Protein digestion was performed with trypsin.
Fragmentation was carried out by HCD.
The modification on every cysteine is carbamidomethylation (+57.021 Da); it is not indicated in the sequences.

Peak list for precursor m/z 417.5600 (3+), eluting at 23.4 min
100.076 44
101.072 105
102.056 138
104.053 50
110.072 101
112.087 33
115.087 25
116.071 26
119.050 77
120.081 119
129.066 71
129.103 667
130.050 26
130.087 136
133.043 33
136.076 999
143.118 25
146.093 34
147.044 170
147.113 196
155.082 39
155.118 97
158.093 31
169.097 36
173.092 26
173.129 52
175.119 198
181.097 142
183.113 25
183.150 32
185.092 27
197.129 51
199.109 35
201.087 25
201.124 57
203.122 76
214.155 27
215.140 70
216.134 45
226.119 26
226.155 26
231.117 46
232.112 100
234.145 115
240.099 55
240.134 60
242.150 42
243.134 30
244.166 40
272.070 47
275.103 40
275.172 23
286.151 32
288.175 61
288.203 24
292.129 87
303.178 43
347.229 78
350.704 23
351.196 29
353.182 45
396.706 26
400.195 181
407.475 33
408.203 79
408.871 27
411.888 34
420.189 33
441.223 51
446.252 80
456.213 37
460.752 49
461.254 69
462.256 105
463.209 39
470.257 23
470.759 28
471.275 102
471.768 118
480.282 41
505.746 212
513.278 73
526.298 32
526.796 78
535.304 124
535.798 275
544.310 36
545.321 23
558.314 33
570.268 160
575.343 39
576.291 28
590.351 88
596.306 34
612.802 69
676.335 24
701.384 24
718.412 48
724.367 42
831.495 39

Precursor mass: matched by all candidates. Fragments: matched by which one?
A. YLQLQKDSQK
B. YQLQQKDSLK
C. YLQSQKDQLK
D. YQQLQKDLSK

YQQLQKDLSK, labeled D. A count of matched b and y ions gives 3 for A, 8 for B, 2 for C and 11 for D.

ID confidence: 0.90
Fragment assignments: 101.072 [imm(Q)]; 129.103 [y1-18]; 130.087 [y1-17]; 136.076 [imm(Y)]; 147.113 [y1]; 216.134 [y2-18]; 234.145 [y2]; 275.103 [b2-17]; 292.129 [b2]; 347.229 [y3]; 350.704 [y6-18^2+]; 351.196 [y6-17^2+]; 411.888 [precursor-17^3+]; 420.189 [b3]; 462.256 [y4]; 471.275 [y8-18^2+]; 471.768 [y8-17^2+]; 480.282 [y8^2+]; 535.304 [y9-18^2+]; 535.798 [y9-17^2+]; 544.310 [y9^2+]; 590.351 [y5]; 701.384 [y6-17]; 718.412 [y6]; 831.495 [y7]